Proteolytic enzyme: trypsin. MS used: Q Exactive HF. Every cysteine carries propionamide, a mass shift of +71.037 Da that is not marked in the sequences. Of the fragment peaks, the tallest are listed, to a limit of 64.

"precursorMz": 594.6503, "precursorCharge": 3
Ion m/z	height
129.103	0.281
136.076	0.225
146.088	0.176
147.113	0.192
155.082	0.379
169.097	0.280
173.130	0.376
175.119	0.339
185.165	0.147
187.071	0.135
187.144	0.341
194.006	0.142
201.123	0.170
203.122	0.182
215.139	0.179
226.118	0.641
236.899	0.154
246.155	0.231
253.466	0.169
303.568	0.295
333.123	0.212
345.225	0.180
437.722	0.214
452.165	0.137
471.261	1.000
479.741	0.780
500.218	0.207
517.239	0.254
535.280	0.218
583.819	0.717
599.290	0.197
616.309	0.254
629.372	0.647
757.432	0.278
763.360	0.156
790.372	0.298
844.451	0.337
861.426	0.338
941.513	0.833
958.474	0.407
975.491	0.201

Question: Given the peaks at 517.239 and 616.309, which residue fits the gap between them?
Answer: For a gap of 99.070, the match is valine (V), with residue mass 99.068.

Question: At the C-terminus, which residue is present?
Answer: Arginine [R].

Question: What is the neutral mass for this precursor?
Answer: Mass (neutral) 1780.929 Da, computed as (m/z − 1.00728) × 3.

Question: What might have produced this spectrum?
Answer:
1) ANM(+15.99)ALVPGAPSQGQVVAR [high]

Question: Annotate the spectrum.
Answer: 175.119 -> y1, 246.155 -> y2, 345.225 -> y3, 629.372 -> y6, 757.432 -> y7, 844.451 -> y8, 941.513 -> y9, 471.261 -> y9++, 583.819 -> y12++, 333.123 -> b3, 517.239 -> b5, 616.309 -> b6, 500.218 -> b5-NH3, 599.290 -> b6-NH3, 155.082 -> PG internal, 169.097 -> AP internal, 226.118 -> PGA internal

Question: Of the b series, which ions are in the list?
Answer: b3, b5 and b6.

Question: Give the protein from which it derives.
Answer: Syndecan binding protein (SDCBP, A0AAA9SP21), residues 130 to 147.